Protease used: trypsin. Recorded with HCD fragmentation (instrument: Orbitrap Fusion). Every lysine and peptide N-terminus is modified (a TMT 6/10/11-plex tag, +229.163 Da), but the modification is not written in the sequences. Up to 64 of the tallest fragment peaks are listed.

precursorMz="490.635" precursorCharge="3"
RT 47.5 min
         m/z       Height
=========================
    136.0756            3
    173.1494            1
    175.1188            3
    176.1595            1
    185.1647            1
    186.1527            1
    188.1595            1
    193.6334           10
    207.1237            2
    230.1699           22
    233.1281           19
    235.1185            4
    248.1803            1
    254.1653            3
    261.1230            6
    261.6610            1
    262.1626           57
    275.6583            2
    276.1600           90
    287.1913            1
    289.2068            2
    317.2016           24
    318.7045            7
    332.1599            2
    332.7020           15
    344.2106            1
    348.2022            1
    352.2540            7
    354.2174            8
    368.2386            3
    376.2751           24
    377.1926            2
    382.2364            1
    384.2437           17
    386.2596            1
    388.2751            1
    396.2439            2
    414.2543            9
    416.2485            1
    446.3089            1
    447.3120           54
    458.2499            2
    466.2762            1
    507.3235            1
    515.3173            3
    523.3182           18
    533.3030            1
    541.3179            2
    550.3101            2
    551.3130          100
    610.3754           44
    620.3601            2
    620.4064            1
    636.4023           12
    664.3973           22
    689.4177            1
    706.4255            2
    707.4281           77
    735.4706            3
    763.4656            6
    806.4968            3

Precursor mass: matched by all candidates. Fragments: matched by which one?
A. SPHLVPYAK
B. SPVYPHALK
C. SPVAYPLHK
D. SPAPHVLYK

A, SPHLVPYAK.

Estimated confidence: 0.99
Fragment matches:
376.2751: y1
447.3120: y2
610.3754: y3
707.4281: y4
354.2174: y4++
806.4968: y5
317.2016: b1
414.2543: b2
551.3130: b3
276.1600: b3++
664.3973: b4
332.7020: b4++
763.4656: b5
382.2364: b5++
689.4177: y4-H2O
396.2439: b2-H2O
533.3030: b3-H2O
289.2068: a1
386.2596: a2
523.3182: a3
636.4023: a4
735.4706: a5
207.1237: internal PH-CO
233.1281: internal PY-CO
235.1185: internal PH
261.1230: internal PY
332.1599: internal PYA
348.2022: internal PHL
136.0756: immonium Y
230.1699: whole tag